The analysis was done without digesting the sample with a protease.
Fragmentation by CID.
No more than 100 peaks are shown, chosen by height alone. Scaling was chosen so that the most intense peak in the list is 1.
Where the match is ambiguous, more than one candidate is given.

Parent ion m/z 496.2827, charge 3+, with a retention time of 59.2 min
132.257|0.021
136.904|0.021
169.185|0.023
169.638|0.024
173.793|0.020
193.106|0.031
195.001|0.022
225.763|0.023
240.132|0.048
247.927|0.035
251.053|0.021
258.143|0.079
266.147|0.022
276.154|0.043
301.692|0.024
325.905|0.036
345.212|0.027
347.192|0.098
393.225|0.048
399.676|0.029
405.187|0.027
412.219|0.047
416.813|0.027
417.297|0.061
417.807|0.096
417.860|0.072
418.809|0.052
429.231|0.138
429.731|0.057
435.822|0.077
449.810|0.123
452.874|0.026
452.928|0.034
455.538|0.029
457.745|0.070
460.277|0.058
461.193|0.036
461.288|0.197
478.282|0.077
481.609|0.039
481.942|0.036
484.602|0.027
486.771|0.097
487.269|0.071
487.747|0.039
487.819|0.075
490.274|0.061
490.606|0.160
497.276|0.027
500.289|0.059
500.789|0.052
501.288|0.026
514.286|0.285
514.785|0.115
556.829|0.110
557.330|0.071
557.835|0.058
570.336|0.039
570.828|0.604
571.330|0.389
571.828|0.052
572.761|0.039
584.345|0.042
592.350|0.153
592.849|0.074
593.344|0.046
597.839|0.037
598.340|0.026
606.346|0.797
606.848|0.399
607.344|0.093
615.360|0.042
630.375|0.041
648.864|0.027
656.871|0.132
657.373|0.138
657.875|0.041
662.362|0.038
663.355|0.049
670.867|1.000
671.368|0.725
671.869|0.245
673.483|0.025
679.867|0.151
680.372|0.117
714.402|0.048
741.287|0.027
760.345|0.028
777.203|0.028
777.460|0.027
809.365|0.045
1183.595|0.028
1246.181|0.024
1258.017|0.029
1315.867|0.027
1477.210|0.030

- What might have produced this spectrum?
  RLRSGGTEGLLAEK
Reliability: 99%
Other contenders: none found

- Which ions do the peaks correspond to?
  y2-H2O: 258.143
y2: 276.154
y3: 347.192
b8++: 429.231
b8++ isotope: 429.731
b9++: 457.745
y4: 460.277
precursor-H2O+++: 490.274
precursor-NH3+++: 490.606
b10++: 514.286
b10++ isotope: 514.785
b11++: 570.828
b11++ isotope: 571.330
b11++ 2nd isotope: 571.828
b12-NH3++: 597.839
b12-NH3++ isotope: 598.340
b12++: 606.346
b12++ isotope: 606.848
y6: 630.375
y13-H2O++: 656.871
y13-H2O++ isotope: 657.373
y13-H2O++ 2nd isotope: 657.875
b13-NH3++: 662.362
b13++: 670.867
b13++ isotope: 671.368
b13++ 2nd isotope: 671.869